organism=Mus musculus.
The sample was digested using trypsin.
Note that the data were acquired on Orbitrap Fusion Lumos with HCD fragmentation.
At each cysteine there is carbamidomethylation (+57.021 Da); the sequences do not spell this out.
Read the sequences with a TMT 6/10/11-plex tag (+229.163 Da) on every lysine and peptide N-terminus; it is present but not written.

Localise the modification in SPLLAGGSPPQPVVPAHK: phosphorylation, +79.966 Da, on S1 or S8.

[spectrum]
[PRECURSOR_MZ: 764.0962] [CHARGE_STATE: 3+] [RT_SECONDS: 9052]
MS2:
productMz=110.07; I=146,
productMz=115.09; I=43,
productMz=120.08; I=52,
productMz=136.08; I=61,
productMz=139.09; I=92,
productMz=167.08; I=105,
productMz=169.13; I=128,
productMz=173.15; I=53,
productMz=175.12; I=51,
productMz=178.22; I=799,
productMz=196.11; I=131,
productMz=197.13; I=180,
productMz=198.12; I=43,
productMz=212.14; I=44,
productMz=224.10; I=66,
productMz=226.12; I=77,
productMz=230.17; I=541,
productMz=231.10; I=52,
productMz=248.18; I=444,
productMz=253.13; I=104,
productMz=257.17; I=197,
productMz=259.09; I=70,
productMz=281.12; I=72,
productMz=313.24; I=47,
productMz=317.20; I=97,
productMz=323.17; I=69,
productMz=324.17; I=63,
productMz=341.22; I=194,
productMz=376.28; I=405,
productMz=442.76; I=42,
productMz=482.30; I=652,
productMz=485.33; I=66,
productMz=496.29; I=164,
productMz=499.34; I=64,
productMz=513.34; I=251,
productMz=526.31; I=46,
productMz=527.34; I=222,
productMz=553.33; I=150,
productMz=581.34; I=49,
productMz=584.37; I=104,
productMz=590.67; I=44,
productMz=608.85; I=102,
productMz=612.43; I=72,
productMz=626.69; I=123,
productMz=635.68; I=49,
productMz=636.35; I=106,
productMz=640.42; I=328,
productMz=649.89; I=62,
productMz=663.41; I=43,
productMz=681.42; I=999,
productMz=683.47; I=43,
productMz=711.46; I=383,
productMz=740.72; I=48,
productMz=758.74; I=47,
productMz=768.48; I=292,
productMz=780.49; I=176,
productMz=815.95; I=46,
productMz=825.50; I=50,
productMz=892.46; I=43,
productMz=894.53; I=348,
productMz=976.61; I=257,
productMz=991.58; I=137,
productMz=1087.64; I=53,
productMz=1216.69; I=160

The modification is assigned to S8: SPLLAGGS[+79.9663]PPQPVVPAHK. The evidence from b4 at 640.42, b5 at 711.46 and b6 at 768.48 fits S8 and not S1.

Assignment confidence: 0.99
Peaks accounted for: 110.07 -> Imm-H | 169.13 -> PV-28 internal | 197.13 -> PV internal | 198.12 -> PQ-28 internal | 226.12 -> PQ internal | 230.17 -> tag ion | 257.17 -> y2^2 | 317.20 -> b1 | 323.17 -> PPQ internal | 341.22 -> y4^2 | 376.28 -> y1 | 499.34 -> a3 | 513.34 -> y2 | 527.34 -> b3 | 584.37 -> y3 | 612.43 -> a4 | 640.42 -> b4 | 649.89 -> y10^2 | 663.41 -> y4-18 | 681.42 -> y4 | 683.47 -> a5 | 711.46 -> b5 | 768.48 -> b6 | 780.49 -> y5 | 825.50 -> b7 | 894.53 -> b8-98 | 976.61 -> y7 | 991.58 -> b9-98 | 1087.64 -> y8-17 | 1216.69 -> b11-98